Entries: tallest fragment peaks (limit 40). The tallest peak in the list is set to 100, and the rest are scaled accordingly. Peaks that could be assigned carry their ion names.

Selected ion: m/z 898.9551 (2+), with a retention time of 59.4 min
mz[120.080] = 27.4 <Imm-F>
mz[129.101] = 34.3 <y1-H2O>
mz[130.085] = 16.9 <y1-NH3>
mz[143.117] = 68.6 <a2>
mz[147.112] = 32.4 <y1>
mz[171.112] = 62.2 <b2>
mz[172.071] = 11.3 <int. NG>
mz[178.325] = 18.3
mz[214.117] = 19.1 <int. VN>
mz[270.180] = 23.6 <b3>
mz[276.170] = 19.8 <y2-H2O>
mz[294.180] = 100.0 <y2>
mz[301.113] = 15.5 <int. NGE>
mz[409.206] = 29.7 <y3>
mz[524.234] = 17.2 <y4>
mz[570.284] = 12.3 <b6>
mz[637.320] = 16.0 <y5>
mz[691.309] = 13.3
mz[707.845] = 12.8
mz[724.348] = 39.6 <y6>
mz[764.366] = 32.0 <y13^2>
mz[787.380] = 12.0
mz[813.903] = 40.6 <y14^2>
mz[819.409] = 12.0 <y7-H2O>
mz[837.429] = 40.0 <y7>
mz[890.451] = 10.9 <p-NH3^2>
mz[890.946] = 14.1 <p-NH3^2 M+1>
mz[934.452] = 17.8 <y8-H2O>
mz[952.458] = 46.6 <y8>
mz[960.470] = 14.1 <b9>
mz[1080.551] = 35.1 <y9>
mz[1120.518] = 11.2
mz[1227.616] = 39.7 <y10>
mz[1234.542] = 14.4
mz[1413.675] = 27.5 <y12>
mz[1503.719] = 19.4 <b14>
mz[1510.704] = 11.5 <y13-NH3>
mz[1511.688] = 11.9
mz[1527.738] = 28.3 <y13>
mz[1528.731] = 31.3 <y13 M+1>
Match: AVVNGEFKDLSLDDFK
Match confidence: 0.99
Modified residues: none
Elemental formula: C81H125N19O27
Precursor mass error: -2.0 ppm
Bonds covered: 13 of 15
Source protein: Thioredoxin-dependent peroxide reductase, mitochondrial (PRDX3, P30048)
Position in protein: 76-91
Protein's organism: Homo sapiens
Termini: one end was not made by the enzyme
Order not fixed by the main ion series: A1-V2, G5-E6

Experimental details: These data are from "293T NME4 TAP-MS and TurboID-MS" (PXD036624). Origin (species): Homo sapiens. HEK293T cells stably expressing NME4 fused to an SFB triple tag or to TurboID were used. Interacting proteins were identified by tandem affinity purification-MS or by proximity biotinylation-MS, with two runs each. Recorded for this sample: strain: HEK293T; material: cells; treatment: bait: NME4. Proteins were digested with trypsin. Spectra were acquired by HCD fragmentation; the instrument was Q Exactive HF.